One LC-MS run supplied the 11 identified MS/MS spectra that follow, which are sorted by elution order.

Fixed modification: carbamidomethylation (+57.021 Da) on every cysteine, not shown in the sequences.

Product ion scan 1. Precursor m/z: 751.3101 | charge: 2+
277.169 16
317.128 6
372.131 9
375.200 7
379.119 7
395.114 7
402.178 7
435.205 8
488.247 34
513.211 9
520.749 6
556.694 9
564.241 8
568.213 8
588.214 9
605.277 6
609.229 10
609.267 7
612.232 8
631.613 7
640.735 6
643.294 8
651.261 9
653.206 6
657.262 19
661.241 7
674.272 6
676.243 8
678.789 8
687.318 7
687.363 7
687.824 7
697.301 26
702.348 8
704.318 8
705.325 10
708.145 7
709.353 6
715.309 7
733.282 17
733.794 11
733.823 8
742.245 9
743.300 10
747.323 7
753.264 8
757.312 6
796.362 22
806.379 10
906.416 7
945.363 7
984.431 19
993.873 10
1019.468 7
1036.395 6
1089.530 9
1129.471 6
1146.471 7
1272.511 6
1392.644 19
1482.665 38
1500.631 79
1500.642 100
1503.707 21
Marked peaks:
mz,ion
435.205,y3
697.301,y5
796.362,y6
984.431,y8
Assignment: TAQGCGMVDFCQK
Est. probability: 0.90
From protein: Prosaposin (sftpbb, A0A060WNS2)
Neutral mass: 1500.606 Da
Order taken from the database: T1-C5, G6-M7, D9-F10, C11-K13

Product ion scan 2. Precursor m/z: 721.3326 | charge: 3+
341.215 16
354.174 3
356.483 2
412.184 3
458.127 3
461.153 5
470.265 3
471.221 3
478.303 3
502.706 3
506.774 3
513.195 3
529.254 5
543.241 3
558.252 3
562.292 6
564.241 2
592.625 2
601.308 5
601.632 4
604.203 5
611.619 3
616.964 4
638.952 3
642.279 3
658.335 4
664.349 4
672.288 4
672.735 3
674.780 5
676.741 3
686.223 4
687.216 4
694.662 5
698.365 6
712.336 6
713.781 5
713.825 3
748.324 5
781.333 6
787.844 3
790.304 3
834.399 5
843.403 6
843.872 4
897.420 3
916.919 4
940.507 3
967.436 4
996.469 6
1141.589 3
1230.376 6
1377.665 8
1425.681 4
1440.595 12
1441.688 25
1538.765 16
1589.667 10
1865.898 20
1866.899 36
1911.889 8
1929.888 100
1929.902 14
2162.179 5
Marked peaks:
mz,ion
341.215,y3
611.619,y16+++
698.365,y6
834.399,y15-H2O++
843.403,y15++
916.919,y16++
940.507,y8
1538.765,y14
1865.898,y17-CH4SO
1866.899,y17-CH4SO 13C
1911.889,y17-H2O
1929.888,y17
Assignment: MTPM(ox)M(ox)PDSVEANKDIEPPK
Est. probability: 0.85
Could also be: M(ox)TPMM(ox)PDSVEANKDIEPPK - 0.05
Same sequence; the site is what is uncertain.
Neutral mass: 2160.976 Da
Order taken from the database: M1-T2, P6-A11, N12-K13, D14-E16, P17-K19

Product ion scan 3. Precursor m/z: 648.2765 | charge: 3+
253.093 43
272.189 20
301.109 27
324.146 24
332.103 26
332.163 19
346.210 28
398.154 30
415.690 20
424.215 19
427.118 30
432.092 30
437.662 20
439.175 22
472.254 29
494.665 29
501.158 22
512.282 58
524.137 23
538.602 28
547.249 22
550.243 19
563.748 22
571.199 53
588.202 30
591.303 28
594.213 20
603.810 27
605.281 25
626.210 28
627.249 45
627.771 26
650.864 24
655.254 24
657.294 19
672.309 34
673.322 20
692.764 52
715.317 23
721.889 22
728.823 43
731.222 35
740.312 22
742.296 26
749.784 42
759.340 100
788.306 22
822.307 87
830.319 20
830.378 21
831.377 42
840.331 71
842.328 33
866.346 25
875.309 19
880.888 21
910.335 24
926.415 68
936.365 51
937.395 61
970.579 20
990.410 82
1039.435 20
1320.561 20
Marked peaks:
mz,ion
301.109,b3
415.690,y7++
512.282,y4
627.249,b11-H2O++
672.309,y5
728.823,y12++
759.340,y6
822.307,b7-H2O
830.378,y7
840.331,b7
842.328,b14++
990.410,y8
Assignment: GQDWHDTLCASCHDLK
Est. probability: 0.99
From protein: TNFR-Cys domain-containing protein (A0A8C7RC21)
Neutral mass: 1941.808 Da
Order taken from the database: G1-D3, H5-T7, H13-D14, L15-K16

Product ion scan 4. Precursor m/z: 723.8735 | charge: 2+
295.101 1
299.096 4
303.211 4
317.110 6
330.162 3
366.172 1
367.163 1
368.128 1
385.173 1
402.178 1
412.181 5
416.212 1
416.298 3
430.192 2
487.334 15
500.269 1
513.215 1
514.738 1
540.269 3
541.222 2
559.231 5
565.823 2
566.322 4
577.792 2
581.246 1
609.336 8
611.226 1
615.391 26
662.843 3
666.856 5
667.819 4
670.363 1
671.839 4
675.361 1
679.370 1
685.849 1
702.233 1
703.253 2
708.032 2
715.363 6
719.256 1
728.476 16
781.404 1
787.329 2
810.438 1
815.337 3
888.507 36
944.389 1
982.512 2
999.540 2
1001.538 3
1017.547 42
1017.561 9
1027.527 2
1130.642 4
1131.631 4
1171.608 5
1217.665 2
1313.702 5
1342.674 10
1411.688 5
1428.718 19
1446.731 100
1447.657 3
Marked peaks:
mz,ion
299.096,b3-H2O
303.211,y2
317.110,b3
330.162,internal-SLE
402.178,internal-CIQ
412.181,b4-H2O
416.298,y3
430.192,b4
487.334,y4
500.269,y8-H2O++
541.222,b5-H2O
559.231,b5
565.823,y9++
609.336,y10++
615.391,y5
702.233,b6-NH3
715.363,p-NH3++
719.256,b6
728.476,y6
815.337,b7-NH3
888.507,y7
999.540,y8-H2O
1017.547,y8
1130.642,y9
1217.665,y10
1313.702,y11-H2O
1446.731,p
Assignment: DNSLECIQAIKR
Est. probability: 0.99
Neutral mass: 1445.732 Da
Order taken from the database: D1-N2, K11-R12

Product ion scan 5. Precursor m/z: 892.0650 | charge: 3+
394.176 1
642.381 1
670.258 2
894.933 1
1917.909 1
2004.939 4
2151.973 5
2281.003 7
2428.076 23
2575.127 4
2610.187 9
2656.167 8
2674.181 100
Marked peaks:
mz,ion
394.176,b3
642.381,y6
670.258,b5
894.933,y17++
1917.909,y18
2004.939,y19
2151.973,y20
2281.003,y21
2428.076,y22
2575.127,y23
2674.181,p
Assignment: VM(ox)FEM(ox)SEGGSETQDKTQDEGVPLK
Est. probability: 0.90
From protein: Angiotensinogen (GSONMT00069777001, A0A060WGU6)
Neutral mass: 2673.173 Da
Order taken from the database: G8-D18, E19-K24

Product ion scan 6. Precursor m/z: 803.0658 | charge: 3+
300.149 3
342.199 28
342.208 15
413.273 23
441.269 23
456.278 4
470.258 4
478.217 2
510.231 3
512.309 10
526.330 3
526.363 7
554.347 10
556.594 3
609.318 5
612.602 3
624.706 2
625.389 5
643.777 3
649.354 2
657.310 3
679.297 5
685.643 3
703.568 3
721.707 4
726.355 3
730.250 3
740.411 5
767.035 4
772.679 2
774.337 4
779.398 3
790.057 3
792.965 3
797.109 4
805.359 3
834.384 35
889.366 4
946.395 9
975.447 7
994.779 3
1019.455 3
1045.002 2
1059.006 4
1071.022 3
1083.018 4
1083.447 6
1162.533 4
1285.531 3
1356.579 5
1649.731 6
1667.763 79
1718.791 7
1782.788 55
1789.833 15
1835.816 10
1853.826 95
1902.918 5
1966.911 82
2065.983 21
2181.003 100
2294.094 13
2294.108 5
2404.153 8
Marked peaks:
mz,ion
342.199,b3
413.273,a4
441.269,b4
510.231,y4
554.347,b5
625.389,b6
740.411,b7
774.337,y6
834.384,y15++
889.366,y7
946.395,y8
975.447,y18-NH3++
1019.455,y9-CH4SO
1083.447,y9
1285.531,y11
1356.579,y12
1667.763,y15
1718.791,y16-CH4SO
1782.788,y16
1789.833,y17-CH4SO
1835.816,y17-H2O
1853.826,y17
1902.918,y18-CH4SO
1966.911,y18
2065.983,y19
2181.003,y20
2294.094,y21
Assignment: ILDVLADPTIATTHGDYTTM(ox)SR
Est. probability: 0.99
Neutral mass: 2406.176 Da
Order taken from the database: P8-I10, Y17-T18, T19-R22

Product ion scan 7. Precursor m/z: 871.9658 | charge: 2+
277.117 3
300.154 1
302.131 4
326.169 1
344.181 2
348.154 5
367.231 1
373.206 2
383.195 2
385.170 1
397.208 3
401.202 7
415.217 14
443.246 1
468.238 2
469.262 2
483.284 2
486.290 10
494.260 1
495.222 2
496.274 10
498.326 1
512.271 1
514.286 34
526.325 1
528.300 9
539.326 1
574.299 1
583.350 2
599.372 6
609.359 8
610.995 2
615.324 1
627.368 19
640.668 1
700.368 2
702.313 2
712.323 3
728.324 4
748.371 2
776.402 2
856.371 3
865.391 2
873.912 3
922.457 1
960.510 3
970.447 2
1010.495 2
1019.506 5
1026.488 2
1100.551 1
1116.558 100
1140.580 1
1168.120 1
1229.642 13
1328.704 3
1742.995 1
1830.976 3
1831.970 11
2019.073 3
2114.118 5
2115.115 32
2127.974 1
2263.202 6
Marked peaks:
mz,ion
300.154,internal-EAV
326.169,b3-H2O
344.181,b3
397.208,b4-H2O
401.202,internal-TEAV
415.217,b4
486.290,a5
496.274,b5-H2O
514.286,b5
599.372,a6
609.359,b6-H2O
615.324,y11++
627.368,b6
700.368,y13++
922.457,y8
1019.506,y9
1116.558,y10
1229.642,y11
1328.704,y12
Assignment: LTEAVIPPSMSLDELK
Est. probability: 0.90
Neutral mass: 1741.917 Da
Order taken from the database: L1-E3, S9-K16

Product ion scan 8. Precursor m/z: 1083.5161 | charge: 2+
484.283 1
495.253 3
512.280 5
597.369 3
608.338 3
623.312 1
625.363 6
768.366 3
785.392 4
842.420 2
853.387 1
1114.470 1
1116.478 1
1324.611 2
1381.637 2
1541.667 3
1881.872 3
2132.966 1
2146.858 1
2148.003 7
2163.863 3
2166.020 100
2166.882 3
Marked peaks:
mz,ion
484.283,a5
495.253,b5-NH3
512.280,b5
597.369,a6
608.338,b6-NH3
623.312,y5
625.363,b6
768.366,b7-NH3
785.392,b7
842.420,b8
1114.470,y9
1324.611,y11
1381.637,y12
1541.667,y13
1881.872,y16
2166.020,p
Assignment: NGLNLICGPIFDNDYDGLR
Est. probability: 0.90
From protein: Ectonucleotide pyrophosphatase/phosphodiesterase 2 (enpp2, A0A8C7RPN8)
Neutral mass: 2165.018 Da
Order taken from the database: N1-L3, N4-L5, P9-I10, F11-D14, Y15-R19

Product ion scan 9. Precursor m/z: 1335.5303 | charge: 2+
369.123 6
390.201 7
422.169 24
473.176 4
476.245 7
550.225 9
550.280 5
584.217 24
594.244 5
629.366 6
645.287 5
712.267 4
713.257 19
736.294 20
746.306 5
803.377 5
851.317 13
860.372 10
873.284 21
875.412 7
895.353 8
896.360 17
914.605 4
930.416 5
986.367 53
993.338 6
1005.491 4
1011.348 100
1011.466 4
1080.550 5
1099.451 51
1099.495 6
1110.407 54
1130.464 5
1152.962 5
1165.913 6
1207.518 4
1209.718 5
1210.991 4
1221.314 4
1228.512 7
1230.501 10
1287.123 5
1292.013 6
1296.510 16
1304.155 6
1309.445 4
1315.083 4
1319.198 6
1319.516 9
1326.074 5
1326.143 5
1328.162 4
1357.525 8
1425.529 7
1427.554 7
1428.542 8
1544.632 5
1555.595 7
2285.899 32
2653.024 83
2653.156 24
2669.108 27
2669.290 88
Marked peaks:
mz,ion
369.123,b3-NH3
422.169,y3
473.176,b4
550.225,y4
584.217,b5-NH3
712.267,b6-H2O
713.257,b6-NH3
736.294,y6
851.317,y7
873.284,b7-NH3
986.367,b8-NH3
993.338,y8-H2O
1011.348,y8
1099.451,y17++
1110.407,y9
1228.512,b10-NH3
1296.510,y10
1357.525,b11-NH3
1425.529,y11
Assignment: CPQSQECLLEEWVCDGEQDCK
Est. probability: 0.90
Neutral mass: 2669.046 Da
Order taken from the database: C1-S4, Q5-E10, G16-E17, D19-K21

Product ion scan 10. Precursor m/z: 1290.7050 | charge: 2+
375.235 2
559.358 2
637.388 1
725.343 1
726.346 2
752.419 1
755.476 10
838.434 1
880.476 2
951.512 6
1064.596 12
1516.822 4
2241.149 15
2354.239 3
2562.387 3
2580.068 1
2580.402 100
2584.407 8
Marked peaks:
mz,ion
375.235,y3
559.358,y5
637.388,b6
752.419,b7
755.476,y7
880.476,b8
951.512,b9
1064.596,b10
1516.822,y13
2241.149,y20
2354.239,y21
2580.402,p
Assignment: LLLPAEDQALPLCYDIPVALSLR
Est. probability: 0.90
From protein: Inter-alpha-trypsin inhibitor heavy chain H3-like (LOC110528433, A0A8C7NZF6)
Neutral mass: 2579.395 Da
Order taken from the database: P4-E6, P11-I16, P17-V18, A19-L20, S21-R23

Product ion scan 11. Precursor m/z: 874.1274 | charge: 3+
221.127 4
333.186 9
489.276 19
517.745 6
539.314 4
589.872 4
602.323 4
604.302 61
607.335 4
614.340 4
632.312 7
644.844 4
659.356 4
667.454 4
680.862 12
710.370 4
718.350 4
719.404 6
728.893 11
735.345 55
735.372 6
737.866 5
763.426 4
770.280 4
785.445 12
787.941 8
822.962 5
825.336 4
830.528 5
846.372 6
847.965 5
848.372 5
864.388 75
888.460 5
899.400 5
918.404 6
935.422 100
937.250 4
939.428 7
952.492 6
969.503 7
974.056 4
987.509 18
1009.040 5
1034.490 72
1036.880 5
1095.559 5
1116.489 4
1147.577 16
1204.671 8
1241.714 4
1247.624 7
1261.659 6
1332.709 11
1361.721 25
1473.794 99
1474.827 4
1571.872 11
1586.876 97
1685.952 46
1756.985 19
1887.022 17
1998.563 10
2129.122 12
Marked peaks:
mz,ion
333.186,y3
489.276,y5
517.745,y10++
604.302,y6
680.862,b12++
728.893,b13-NH3++
735.345,y7
846.372,y8-H2O
864.388,y8
918.404,y9-NH3
935.422,y9
969.503,b9-H2O
987.509,b9
1009.040,b18++
1034.490,y10
1147.577,y11
1247.624,b11
1473.794,b13
1586.876,b14
1685.952,b15
1756.985,b16
Assignment: DKLPTFGDIPYLLLVAEMDGVTGR
Est. probability: 0.90
Neutral mass: 2619.360 Da
Order taken from the database: D1-I9, P10-Y11, G20-V21, T22-R24

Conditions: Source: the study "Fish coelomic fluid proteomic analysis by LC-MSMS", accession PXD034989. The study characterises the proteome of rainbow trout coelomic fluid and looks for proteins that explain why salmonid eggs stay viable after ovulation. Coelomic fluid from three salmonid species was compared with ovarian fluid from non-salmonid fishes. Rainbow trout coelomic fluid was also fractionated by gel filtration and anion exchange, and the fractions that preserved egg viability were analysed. Digestion: trypsin. Tandem mass spectra were obtained on timsTOF Pro.